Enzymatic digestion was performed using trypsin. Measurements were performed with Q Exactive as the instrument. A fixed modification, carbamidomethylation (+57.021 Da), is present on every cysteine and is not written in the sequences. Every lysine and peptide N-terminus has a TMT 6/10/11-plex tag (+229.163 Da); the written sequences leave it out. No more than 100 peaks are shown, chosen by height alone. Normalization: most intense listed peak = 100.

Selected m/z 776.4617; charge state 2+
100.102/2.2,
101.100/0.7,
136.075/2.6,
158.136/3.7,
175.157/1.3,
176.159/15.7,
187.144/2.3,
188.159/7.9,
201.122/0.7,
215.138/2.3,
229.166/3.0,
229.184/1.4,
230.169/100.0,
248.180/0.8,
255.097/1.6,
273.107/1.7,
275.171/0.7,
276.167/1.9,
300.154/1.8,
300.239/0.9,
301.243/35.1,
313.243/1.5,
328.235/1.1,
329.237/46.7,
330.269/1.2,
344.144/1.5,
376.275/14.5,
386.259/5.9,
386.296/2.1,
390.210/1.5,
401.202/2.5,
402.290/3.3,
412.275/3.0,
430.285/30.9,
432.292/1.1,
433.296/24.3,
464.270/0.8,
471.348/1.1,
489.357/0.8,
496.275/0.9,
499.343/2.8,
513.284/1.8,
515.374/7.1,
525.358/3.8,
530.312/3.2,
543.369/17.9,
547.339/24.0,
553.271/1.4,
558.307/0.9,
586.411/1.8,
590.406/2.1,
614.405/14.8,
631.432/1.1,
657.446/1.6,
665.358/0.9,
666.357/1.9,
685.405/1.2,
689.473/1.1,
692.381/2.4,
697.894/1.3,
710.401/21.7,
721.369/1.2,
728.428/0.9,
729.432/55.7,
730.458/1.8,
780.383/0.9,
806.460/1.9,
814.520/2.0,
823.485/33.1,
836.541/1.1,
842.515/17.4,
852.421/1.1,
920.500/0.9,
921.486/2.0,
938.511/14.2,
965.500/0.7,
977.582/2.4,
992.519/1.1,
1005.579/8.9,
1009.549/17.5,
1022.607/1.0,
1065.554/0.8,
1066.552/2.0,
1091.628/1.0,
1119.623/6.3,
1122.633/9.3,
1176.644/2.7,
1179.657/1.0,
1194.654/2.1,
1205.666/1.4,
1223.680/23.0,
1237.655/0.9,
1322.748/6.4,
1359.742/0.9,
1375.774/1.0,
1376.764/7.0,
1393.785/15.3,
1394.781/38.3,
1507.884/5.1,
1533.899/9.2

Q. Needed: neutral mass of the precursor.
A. 1550.909 Da; that is (m/z − 1.00728) times 2.

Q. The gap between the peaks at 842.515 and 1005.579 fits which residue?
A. gap=163.064; residue=tyrosine (Y); residue mass=163.063

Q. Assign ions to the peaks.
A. [(376.275, "y1 +K"), (433.296, "y2 +G"), (547.339, "y3 +N"), (710.401, "y4 +Y"), (823.485, "y5 +L"), (938.511, "y6 +D"), (1009.549, "y7 +A"), (1122.633, "y8 +L"), (1223.680, "y9 +T"), (329.237, "b1 +V"), (430.285, "b2 +T"), (543.369, "b3 +L"), (614.405, "b4 +A"), (729.432, "b5 +D"), (842.515, "b6 +L"), (1005.579, "b7 +Y"), (1119.623, "b8 +N"), (1176.644, "b9 +G"), (530.312, "y3-NH3"), (806.460, "y5-NH3"), (920.500, "y6-H2O"), (921.486, "y6-NH3"), (992.519, "y7-NH3"), (496.275, "y7-H2O++"), (1205.666, "y9-H2O"), (412.275, "b2-H2O"), (525.358, "b3-H2O"), (301.243, "a1"), (402.290, "a2"), (515.374, "a3"), (586.411, "a4"), (814.520, "a6"), (977.582, "a7"), (1091.628, "a8"), (187.144, "TL-CO internal"), (215.138, "TL internal"), (300.154, "LAD internal"), (401.202, "TLAD internal"), (136.075, "Imm-Y"), (230.169, "cleaved tag")]

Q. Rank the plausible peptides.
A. {"VTLADLYNGK": "99%"}

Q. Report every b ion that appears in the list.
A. b1, b2, b3, b4, b5, b6, b7, b8 and b9.